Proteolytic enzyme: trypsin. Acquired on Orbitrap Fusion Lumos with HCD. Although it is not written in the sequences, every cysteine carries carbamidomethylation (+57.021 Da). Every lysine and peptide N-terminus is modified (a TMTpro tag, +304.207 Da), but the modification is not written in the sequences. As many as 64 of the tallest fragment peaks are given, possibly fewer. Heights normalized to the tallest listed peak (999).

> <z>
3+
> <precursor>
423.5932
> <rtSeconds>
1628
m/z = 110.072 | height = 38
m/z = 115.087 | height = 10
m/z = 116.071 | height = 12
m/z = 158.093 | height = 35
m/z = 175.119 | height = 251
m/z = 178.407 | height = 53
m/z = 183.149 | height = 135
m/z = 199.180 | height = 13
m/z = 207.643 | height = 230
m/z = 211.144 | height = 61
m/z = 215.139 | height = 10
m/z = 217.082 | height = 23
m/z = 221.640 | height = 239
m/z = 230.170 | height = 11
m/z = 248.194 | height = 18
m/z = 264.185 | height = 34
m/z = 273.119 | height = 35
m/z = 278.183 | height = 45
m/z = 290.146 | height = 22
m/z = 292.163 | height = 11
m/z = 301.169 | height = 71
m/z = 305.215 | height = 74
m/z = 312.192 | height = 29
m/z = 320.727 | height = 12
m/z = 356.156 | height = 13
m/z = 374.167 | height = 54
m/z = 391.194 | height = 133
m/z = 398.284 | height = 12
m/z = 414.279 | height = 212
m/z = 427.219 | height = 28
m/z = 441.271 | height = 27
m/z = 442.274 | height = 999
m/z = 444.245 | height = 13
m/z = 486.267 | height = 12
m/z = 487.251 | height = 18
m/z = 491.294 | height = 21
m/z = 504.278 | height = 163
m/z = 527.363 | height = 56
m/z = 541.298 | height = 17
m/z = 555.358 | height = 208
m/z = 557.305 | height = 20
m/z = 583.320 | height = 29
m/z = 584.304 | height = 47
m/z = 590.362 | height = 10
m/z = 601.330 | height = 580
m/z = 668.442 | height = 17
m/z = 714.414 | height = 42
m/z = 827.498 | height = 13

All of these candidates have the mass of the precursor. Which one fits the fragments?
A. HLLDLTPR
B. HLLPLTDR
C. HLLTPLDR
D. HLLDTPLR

HLLPLTDR, labeled B. The matched b and y ions number 10 for A, 13 for B, 11 for C and 11 for D.

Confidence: 0.99
Peak assignments:
- immonium H, 110.072
- y1-NH3+, 158.093
- y1+, 175.119
- internal-LP-CO, 183.149
- internal-LP, 211.144
- internal-LT, 215.139
- internal-TD, 217.082
- b1++, 221.640
- y2-NH3+, 273.119
- b2++, 278.183
- y2+, 290.146
- y5-H2O++, 292.163
- y5++, 301.169
- cleaved tag, 305.215
- internal-PLT, 312.192
- y3-NH3+, 374.167
- y3+, 391.194
- a1+, 414.279
- internal-PLTD, 427.219
- b1+, 442.274
- y4-H2O+, 486.267
- y4-NH3+, 487.251
- y4+, 504.278
- a2+, 527.363
- b2+, 555.358
- y5-H2O+, 583.320
- y5-NH3+, 584.304
- y5+, 601.330
- b3+, 668.442
- y6+, 714.414
- y7+, 827.498